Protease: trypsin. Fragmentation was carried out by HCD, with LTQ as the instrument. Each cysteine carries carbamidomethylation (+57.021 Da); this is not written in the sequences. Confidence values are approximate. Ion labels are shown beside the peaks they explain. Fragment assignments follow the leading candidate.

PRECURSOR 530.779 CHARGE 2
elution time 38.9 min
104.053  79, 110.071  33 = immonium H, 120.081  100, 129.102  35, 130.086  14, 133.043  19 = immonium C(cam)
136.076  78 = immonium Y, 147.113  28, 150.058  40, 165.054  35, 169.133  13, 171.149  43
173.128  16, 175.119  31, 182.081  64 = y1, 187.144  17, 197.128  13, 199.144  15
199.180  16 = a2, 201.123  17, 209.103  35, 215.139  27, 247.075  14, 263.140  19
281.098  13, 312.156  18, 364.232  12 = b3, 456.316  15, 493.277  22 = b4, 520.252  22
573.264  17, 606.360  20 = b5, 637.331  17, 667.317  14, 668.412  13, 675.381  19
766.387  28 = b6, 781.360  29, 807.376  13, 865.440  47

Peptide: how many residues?
Number of residues: 8.

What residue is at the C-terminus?
Y (tyrosine).

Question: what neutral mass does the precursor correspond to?
1059.543 Da [(m/z − 1.00728) × 2].

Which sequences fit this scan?
1. LIHELCLY - confident, 98%

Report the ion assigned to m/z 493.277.
At m/z 493.277 the ion is b4, which denotes the first 4 residues (LIHE), charge 1+.